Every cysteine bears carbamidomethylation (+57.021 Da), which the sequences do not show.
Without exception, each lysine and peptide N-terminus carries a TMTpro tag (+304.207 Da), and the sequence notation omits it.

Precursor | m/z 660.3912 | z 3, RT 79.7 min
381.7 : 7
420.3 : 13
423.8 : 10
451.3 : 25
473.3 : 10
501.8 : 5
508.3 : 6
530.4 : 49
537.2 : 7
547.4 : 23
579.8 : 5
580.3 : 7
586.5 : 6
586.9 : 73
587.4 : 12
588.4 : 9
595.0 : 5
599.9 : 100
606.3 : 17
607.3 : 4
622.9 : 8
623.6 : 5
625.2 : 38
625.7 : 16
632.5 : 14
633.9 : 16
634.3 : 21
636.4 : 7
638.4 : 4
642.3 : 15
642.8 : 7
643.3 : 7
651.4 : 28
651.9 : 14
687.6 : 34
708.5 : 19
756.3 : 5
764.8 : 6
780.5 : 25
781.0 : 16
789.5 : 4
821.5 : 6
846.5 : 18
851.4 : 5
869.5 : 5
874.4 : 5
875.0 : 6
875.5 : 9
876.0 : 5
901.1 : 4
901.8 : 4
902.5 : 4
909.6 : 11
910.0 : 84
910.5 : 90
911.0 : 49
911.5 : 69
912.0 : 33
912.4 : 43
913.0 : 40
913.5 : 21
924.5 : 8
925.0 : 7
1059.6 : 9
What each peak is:
451.3 y1+
651.4 y3+
821.5 y5+
687.6 y9++
780.5 y11++
420.3 b1+
606.3 b3+
579.8 b7++
636.4 b8++
764.8 b11++
547.4 y2-NH3+
634.3 y3-NH3+
473.3 b2-H2O+
708.5 y4+ or b10++
607.3 b3+ isotope
Candidate peptides:
1. DADRPLWLGSLK | about even, 50%
2. DADRPLWLGSIK | about even, 50%
The sequence fits with Ile and with Leu.
Precursor neutral mass: 1978.152 Da

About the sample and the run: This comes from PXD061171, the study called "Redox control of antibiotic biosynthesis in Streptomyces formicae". The analysed material came from Streptomyces formicae. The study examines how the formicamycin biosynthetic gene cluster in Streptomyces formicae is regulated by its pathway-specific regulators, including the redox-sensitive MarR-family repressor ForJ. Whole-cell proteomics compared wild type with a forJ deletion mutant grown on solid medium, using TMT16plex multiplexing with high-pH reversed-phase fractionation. Conditions of this sample: material: whole-cell biomass; medium: SFM agar; time: 5 days growth. Digestion was done with trypsin. Instrument: Orbitrap Eclipse, CID. Fragment tolerance: 0.5 m/z.